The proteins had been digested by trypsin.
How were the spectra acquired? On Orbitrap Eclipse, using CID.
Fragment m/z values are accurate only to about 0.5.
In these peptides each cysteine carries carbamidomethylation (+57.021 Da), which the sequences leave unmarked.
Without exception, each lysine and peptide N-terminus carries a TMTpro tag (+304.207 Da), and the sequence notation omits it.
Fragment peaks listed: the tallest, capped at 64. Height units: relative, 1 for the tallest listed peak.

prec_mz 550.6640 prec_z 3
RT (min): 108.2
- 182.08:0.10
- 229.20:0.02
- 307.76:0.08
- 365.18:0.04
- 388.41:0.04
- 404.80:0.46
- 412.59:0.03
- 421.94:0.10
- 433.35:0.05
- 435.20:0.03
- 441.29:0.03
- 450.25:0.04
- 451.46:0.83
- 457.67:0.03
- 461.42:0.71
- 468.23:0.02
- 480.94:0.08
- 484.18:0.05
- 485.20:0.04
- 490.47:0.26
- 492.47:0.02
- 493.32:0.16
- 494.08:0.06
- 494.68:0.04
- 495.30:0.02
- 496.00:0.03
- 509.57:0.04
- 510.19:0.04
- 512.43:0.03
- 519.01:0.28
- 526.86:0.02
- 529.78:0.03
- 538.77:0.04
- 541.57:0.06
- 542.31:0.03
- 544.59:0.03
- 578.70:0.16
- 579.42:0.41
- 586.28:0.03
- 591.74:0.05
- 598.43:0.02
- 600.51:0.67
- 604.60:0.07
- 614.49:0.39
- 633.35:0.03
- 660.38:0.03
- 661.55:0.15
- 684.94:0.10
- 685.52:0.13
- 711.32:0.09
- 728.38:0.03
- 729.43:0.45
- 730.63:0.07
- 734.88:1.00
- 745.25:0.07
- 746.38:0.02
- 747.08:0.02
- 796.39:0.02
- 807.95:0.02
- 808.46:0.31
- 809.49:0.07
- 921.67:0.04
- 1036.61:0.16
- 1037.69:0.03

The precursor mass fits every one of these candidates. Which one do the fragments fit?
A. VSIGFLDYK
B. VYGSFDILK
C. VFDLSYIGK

It is A, VSIGFLDYK.

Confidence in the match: secure
Matched peaks: b5++ 404.80 | y4++ 421.94 | y1-H2O 433.35 | y1 451.46 | b6++ 461.42 | b7++ 519.01 | b8++ 600.51 | b3 604.60 | y2 614.49 | b4 661.55 | y3-H2O 711.32 | y3 729.43 | y3 isotope 730.63 | b5 808.46 | b5 isotope 809.49 | b6 921.67 | b7 1036.61 | b7 isotope 1037.69